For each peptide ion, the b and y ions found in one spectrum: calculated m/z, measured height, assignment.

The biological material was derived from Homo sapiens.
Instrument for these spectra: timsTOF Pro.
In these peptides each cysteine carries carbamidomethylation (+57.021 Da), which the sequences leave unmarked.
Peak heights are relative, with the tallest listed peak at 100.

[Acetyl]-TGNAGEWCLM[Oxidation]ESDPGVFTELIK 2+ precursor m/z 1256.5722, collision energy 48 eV
    Peak: 386.167, Intensity: 32.2 <b4>
    Peak: 443.188, Intensity: 54.8 <b5>
    Peak: 502.324, Intensity: 40.5 <y4>
    Peak: 572.231, Intensity: 100.0 <b6>
    Peak: 603.371, Intensity: 33.3 <y5>
    Peak: 750.440, Intensity: 95.2 <y6>
    Peak: 758.310, Intensity: 71.4 <b7>
    Peak: 918.341, Intensity: 56.0 <b8>
    Peak: 1003.582, Intensity: 14.3 <y9>
    Peak: 1118.609, Intensity: 31.0 <y10>
    Peak: 1178.460, Intensity: 73.8 <b10>

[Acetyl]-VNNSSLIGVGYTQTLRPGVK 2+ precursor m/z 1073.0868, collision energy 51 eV
    Peak: 256.129, Intensity: 34.6 <b2>
    Peak: 370.172, Intensity: 52.6 <b3>
    Peak: 400.255, Intensity: 100.0 <y4>
    Peak: 457.204, Intensity: 21.8 <b4>
    Peak: 544.236, Intensity: 69.1 <b5>
    Peak: 556.357, Intensity: 37.2 <y5>
    Peak: 657.320, Intensity: 48.9 <b6>
    Peak: 669.441, Intensity: 28.2 <y6>
    Peak: 770.404, Intensity: 44.1 <b7>
    Peak: 770.488, Intensity: 21.8 <y7>
    Peak: 827.426, Intensity: 20.7 <b8>
    Peak: 898.547, Intensity: 12.2 <y8>
    Peak: 926.494, Intensity: 20.7 <b9>
    Peak: 983.516, Intensity: 54.8 <b10>
    Peak: 999.595, Intensity: 33.0 <y9>
    Peak: 1146.579, Intensity: 5.9 <b11>
    Peak: 1162.658, Intensity: 19.2 <y10>
    Peak: 1219.679, Intensity: 16.5 <y11>
    Peak: 1318.748, Intensity: 8.0 <y12>
    Peak: 1375.769, Intensity: 25.0 <y13>
    Peak: 1488.853, Intensity: 36.7 <y14>
    Peak: 1601.937, Intensity: 21.3 <y15>

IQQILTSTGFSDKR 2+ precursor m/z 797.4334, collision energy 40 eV
    Peak: 242.150, Intensity: 97.7 <b2>
    Peak: 370.208, Intensity: 100.0 <b3>
    Peak: 483.293, Intensity: 25.9 <b4>
    Peak: 505.273, Intensity: 50.6 <y4>
    Peak: 596.377, Intensity: 61.2 <b5>
    Peak: 652.341, Intensity: 32.9 <y5>
    Peak: 697.424, Intensity: 69.4 <b6>
    Peak: 709.363, Intensity: 11.8 <y6>
    Peak: 897.442, Intensity: 60.0 <y8>
    Peak: 998.490, Intensity: 56.5 <y9>
    Peak: 1352.717, Intensity: 57.7 <y12>

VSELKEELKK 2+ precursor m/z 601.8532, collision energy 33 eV
    Peak: 275.208, Intensity: 46.7 <y2>
    Peak: 316.150, Intensity: 43.0 <b3>
    Peak: 388.292, Intensity: 51.7 <y3>
    Peak: 429.234, Intensity: 22.7 <b4>
    Peak: 517.334, Intensity: 48.5 <y4>
    Peak: 557.329, Intensity: 12.9 <b5>
    Peak: 646.377, Intensity: 85.4 <y5>
    Peak: 686.372, Intensity: 36.5 <b6>
    Peak: 774.472, Intensity: 100.0 <y6>
    Peak: 815.415, Intensity: 60.0 <b7>
    Peak: 887.556, Intensity: 70.0 <y7>
    Peak: 928.499, Intensity: 35.2 <b8>
    Peak: 1016.599, Intensity: 39.6 <y8>
    Peak: 1056.594, Intensity: 20.2 <b9>
    Peak: 1103.631, Intensity: 31.2 <y9>

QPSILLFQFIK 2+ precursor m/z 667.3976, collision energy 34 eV
    Peak: 226.119, Intensity: 33.5 <b2>
    Peak: 260.197, Intensity: 19.8 <y2>
    Peak: 407.265, Intensity: 100.0 <y3>
    Peak: 535.324, Intensity: 12.8 <y4>
    Peak: 682.392, Intensity: 41.0 <y5>
    Peak: 795.476, Intensity: 30.8 <y6>
    Peak: 908.560, Intensity: 26.4 <y7>
    Peak: 1021.644, Intensity: 11.5 <y8>
    Peak: 1108.677, Intensity: 12.3 <y9>

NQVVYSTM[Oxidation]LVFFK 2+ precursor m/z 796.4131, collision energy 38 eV
    Peak: 243.109, Intensity: 76.1 <b2>
    Peak: 294.181, Intensity: 31.5 <y2>
    Peak: 342.177, Intensity: 25.0 <b3>
    Peak: 441.246, Intensity: 54.3 <b4>
    Peak: 441.250, Intensity: 51.1 <y3>
    Peak: 604.309, Intensity: 59.8 <b5>
    Peak: 901.485, Intensity: 10.9 <y7>
    Peak: 939.424, Intensity: 68.5 <b8>
    Peak: 988.517, Intensity: 53.3 <y8>
    Peak: 1151.577, Intensity: 100.0 <b10>
    Peak: 1151.581, Intensity: 59.8 <y9>
    Peak: 1250.649, Intensity: 34.8 <y10>
    Peak: 1349.717, Intensity: 31.5 <y11>

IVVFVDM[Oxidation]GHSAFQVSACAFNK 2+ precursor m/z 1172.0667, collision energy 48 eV
    Peak: 213.160, Intensity: 33.2 <b2>
    Peak: 312.228, Intensity: 16.1 <b3>
    Peak: 408.224, Intensity: 12.4 <y3>
    Peak: 459.297, Intensity: 35.0 <b4>
    Peak: 479.261, Intensity: 33.2 <y4>
    Peak: 558.365, Intensity: 21.2 <b5>
    Peak: 639.292, Intensity: 27.2 <y5>
    Peak: 673.392, Intensity: 28.6 <b6>
    Peak: 710.329, Intensity: 26.3 <y6>
    Peak: 797.361, Intensity: 38.3 <y7>
    Peak: 820.427, Intensity: 21.7 <b7>
    Peak: 877.449, Intensity: 19.4 <b8>
    Peak: 896.429, Intensity: 24.0 <y8>
    Peak: 1014.508, Intensity: 24.0 <b9>
    Peak: 1024.488, Intensity: 16.1 <y9>
    Peak: 1171.556, Intensity: 23.0 <y10>
    Peak: 1172.577, Intensity: 100.0 <b11>
    Peak: 1242.594, Intensity: 24.0 <y11>
    Peak: 1329.626, Intensity: 22.6 <y12>
    Peak: 1546.772, Intensity: 6.5 <b14>

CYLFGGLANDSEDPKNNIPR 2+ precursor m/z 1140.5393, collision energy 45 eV
    Peak: 272.172, Intensity: 44.3 <y2>
    Peak: 324.101, Intensity: 32.9 <b2>
    Peak: 437.185, Intensity: 60.0 <b3>
    Peak: 584.254, Intensity: 82.9 <b4>
    Peak: 613.342, Intensity: 74.3 <y5>
    Peak: 641.275, Intensity: 84.3 <b5>
    Peak: 698.297, Intensity: 68.6 <b6>
    Peak: 811.381, Intensity: 65.7 <b7>
    Peak: 838.489, Intensity: 70.0 <y7>
    Peak: 953.516, Intensity: 42.8 <y8>
    Peak: 996.461, Intensity: 80.0 <b9>
    Peak: 1111.488, Intensity: 44.3 <b10>
    Peak: 1284.618, Intensity: 100.0 <y11>
    Peak: 1327.562, Intensity: 87.2 <b12>
    Peak: 1398.661, Intensity: 14.3 <y12>
    Peak: 1442.589, Intensity: 60.0 <b13>
    Peak: 1469.698, Intensity: 34.3 <y13>
    Peak: 1639.803, Intensity: 17.1 <y15>

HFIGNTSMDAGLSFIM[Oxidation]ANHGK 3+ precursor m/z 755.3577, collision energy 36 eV
    Peak: 285.135, Intensity: 77.3 <b2>
    Peak: 393.700, Intensity: 85.5 <y7^2>
    Peak: 398.219, Intensity: 84.5 <b3>
    Peak: 455.236, Intensity: 69.1 <y4>
    Peak: 455.240, Intensity: 29.9 <b4>
    Peak: 467.234, Intensity: 10.3 <y8^2>
    Peak: 502.219, Intensity: 42.3 <b9^2>
    Peak: 526.273, Intensity: 39.2 <y5>
    Peak: 537.737, Intensity: 51.6 <b10^2>
    Peak: 566.248, Intensity: 33.0 <b11^2>
    Peak: 567.292, Intensity: 13.4 <y10^2>
    Peak: 569.283, Intensity: 100.0 <b5>
    Peak: 631.322, Intensity: 34.0 <y12^2>
    Peak: 666.306, Intensity: 54.6 <b13^2>
    Peak: 673.309, Intensity: 86.6 <y6>
    Peak: 754.355, Intensity: 61.9 <y14^2>
    Peak: 757.363, Intensity: 44.3 <b7>
    Peak: 786.393, Intensity: 64.9 <y7>
    Peak: 933.461, Intensity: 48.5 <y8>
    Peak: 1003.430, Intensity: 45.4 <b9>
    Peak: 1020.493, Intensity: 28.9 <y9>
    Peak: 1064.004, Intensity: 73.2 <y20^2>
    Peak: 1131.489, Intensity: 42.3 <b11>
    Peak: 1261.636, Intensity: 46.4 <y12>

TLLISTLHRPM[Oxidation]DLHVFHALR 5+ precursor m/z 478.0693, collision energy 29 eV
    Peak: 215.139, Intensity: 47.6 <b2>
    Peak: 288.203, Intensity: 44.7 <y2>
    Peak: 359.240, Intensity: 92.2 <y3>
    Peak: 496.299, Intensity: 46.6 <y4>
    Peak: 496.793, Intensity: 77.7 <y8^2>
    Peak: 643.367, Intensity: 100.0 <y5>
    Peak: 742.436, Intensity: 84.5 <y6>
    Peak: 754.401, Intensity: 74.8 <y12^2>
    Peak: 754.419, Intensity: 44.7 <b13^2>
    Peak: 879.473, Intensity: 48.5 <y14^2>
    Peak: 879.495, Intensity: 48.5 <y7>

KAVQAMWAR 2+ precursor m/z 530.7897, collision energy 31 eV
    Peak: 200.139, Intensity: 18.9 <b2>
    Peak: 299.208, Intensity: 27.7 <b3>
    Peak: 427.266, Intensity: 23.0 <b4>
    Peak: 432.235, Intensity: 20.9 <y3>
    Peak: 498.303, Intensity: 20.9 <b5>
    Peak: 563.276, Intensity: 26.2 <y4>
    Peak: 629.344, Intensity: 14.7 <b6>
    Peak: 634.313, Intensity: 38.9 <y5>
    Peak: 762.372, Intensity: 100.0 <y6>
    Peak: 815.423, Intensity: 16.5 <b7>
    Peak: 861.440, Intensity: 44.8 <y7>
    Peak: 932.477, Intensity: 61.7 <y8>

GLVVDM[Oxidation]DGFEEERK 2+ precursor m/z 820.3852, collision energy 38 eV
    Peak: 270.181, Intensity: 100.0 <b3>
    Peak: 303.214, Intensity: 52.9 <y2>
    Peak: 369.250, Intensity: 29.7 <b4>
    Peak: 432.257, Intensity: 8.4 <y3>
    Peak: 484.277, Intensity: 14.8 <b5>
    Peak: 561.299, Intensity: 39.4 <y4>
    Peak: 690.342, Intensity: 27.7 <y5>
    Peak: 746.339, Intensity: 35.5 <b7>
    Peak: 837.410, Intensity: 25.2 <y6>
    Peak: 894.432, Intensity: 36.8 <y7>
    Peak: 1009.458, Intensity: 25.8 <y8>
    Peak: 1156.494, Intensity: 34.8 <y9>
    Peak: 1208.514, Intensity: 14.8 <b11>
    Peak: 1271.521, Intensity: 43.2 <y10>
    Peak: 1337.557, Intensity: 24.5 <b12>
    Peak: 1370.589, Intensity: 17.4 <y11>

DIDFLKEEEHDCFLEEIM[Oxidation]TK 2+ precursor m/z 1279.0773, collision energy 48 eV
    Peak: 395.196, Intensity: 100.0 <y3>
    Peak: 491.214, Intensity: 91.7 <b4>
    Peak: 508.280, Intensity: 33.0 <y4>
    Peak: 604.298, Intensity: 44.3 <b5>
    Peak: 637.323, Intensity: 25.8 <y5>
    Peak: 732.393, Intensity: 40.2 <b6>
    Peak: 766.365, Intensity: 52.6 <y6>
    Peak: 879.449, Intensity: 13.4 <y7>
    Peak: 990.478, Intensity: 11.3 <b8>
    Peak: 1026.518, Intensity: 12.4 <y8>
    Peak: 1301.575, Intensity: 11.3 <y10>

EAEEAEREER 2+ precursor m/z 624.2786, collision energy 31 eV
    Peak: 304.162, Intensity: 90.9 <y2>
    Peak: 433.204, Intensity: 95.5 <y3>
    Peak: 530.209, Intensity: 100.0 <b5>
    Peak: 589.305, Intensity: 36.4 <y4>
    Peak: 659.252, Intensity: 90.9 <b6>
    Peak: 944.396, Intensity: 53.0 <b8>
    Peak: 1073.438, Intensity: 98.5 <b9>